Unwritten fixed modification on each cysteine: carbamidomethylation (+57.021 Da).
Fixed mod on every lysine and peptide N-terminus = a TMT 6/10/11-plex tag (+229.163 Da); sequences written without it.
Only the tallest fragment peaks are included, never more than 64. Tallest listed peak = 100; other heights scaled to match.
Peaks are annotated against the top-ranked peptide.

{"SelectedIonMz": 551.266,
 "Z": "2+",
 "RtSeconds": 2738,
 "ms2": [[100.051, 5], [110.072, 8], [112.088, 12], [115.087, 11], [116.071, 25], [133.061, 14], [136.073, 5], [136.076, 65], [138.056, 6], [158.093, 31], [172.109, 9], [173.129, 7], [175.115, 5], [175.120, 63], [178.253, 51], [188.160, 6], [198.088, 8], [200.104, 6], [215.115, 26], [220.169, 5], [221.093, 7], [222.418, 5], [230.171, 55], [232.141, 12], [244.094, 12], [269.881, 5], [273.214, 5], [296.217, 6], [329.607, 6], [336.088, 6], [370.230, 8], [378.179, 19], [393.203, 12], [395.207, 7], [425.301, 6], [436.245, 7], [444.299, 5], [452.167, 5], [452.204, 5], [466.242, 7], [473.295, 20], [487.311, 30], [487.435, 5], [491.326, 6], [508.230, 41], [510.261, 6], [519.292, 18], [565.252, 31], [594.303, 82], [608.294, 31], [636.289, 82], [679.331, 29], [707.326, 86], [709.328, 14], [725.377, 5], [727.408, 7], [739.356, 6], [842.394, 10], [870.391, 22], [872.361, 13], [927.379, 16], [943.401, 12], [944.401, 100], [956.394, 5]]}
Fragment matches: 175.120 is y1 +R; 232.141 is y2 +G; 395.207 is y3 +Y; 466.242 is y4 +A; 594.303 is y6 +GA; 709.328 is y7 +D; 393.203 is b1 +M[Dioxidation]; 508.230 is b2 +D; 565.252 is b3 +G; 636.289 is b4 +A; 707.326 is b5 +A; 870.391 is b6 +Y; 158.093 is y1-NH3; 215.115 is y2-NH3; 378.179 is y3-NH3; 608.294 is a4; 679.331 is a5; 842.394 is a6; 200.104 is internal-GAA; 221.093 is internal-YG; 244.094 is internal-DGA; 112.088 is immonium R-NH3; 136.076 is immonium Y; 230.171 is intact tag
Peptide candidates:
1. M[Dioxidation]DGAAYGR	strong
Monoisotopic mass: 1100.5123 Da | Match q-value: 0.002 | Source protein: L-lactate permease (Dhaf_3390, B8G2Q8) | Species: Desulfitobacterium hafniense | Precursor neutral mass: 1100.517 Da

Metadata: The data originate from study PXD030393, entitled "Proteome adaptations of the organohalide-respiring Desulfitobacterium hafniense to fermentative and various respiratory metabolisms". Sample: Desulfitobacterium hafniense DCB-2. The sample: strain: DCB-2; material: cells; extract: OFF-Gel peptide fraction; fraction: 07. Digestion protease: trypsin. MS/MS on Orbitrap Fusion Lumos, fragmentation by HCD.